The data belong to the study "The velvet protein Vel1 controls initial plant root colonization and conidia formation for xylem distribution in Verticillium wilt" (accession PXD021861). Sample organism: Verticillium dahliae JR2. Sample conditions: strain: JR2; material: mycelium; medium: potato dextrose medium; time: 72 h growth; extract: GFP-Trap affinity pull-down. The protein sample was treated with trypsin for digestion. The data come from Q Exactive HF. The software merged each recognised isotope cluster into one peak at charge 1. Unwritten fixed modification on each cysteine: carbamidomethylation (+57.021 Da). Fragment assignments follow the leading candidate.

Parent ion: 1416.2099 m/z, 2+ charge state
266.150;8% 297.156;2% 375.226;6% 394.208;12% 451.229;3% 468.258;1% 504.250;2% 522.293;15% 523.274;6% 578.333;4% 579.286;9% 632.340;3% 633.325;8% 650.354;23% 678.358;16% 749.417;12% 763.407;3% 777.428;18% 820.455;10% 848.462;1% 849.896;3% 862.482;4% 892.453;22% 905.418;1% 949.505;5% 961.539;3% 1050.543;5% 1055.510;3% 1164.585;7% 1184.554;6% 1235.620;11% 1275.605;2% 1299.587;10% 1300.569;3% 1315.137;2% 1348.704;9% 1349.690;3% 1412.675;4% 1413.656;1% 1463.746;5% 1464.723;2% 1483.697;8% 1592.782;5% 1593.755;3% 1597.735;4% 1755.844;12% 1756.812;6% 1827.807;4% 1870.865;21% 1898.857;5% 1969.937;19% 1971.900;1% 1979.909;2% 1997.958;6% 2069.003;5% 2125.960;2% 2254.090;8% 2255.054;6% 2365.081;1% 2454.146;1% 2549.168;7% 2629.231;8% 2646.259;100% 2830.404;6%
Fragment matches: {"y3+": 375.23, "y4+": 522.29, "y5+": 650.35, "y6+": 749.42, "y7+": 820.46, "y8+": 949.51, "y9+": 1050.54, "y10+": 1164.59, "y11+": 1235.62, "y12+": 1348.70, "y13+": 1463.75, "y14+": 1592.78, "y15+": 1755.84, "y16+": 1870.87, "y17+": 1969.94, "y18+": 2069.00, "y20+": 2254.09, "y23++": 1275.61, "b6+": 578.33, "b8+": 763.41, "b9+": 862.48, "b10+": 961.54, "b14+": 1483.70, "y5-H2O+": 632.34, "y5-NH3+": 633.33, "y21-NH3+": 2365.08, "y24-H2O+": 2629.23, "y24-H2O++": 1315.14, "int. APP": 266.15, "int. PAQ": 297.16, "int. PPAQ": 394.21, "int. PPAQG": 451.23, "int. PPAQGQ": 579.29}
Hits:
1. IAPPAQGQVVDYEDLANTEAVQFLDK: very high
PTMs: none
Chemical formula: C126H195N31O43
Monoisotopic mass: 2830.4025 Da
Precursor mass error: +1.0 ppm
Matched intensity: 50%
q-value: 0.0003
Measured neutral mass: 2830.405 Da
Residues whose order the peaks leave open: I1-P3, P4-Q6, G7-Q8, L24-K26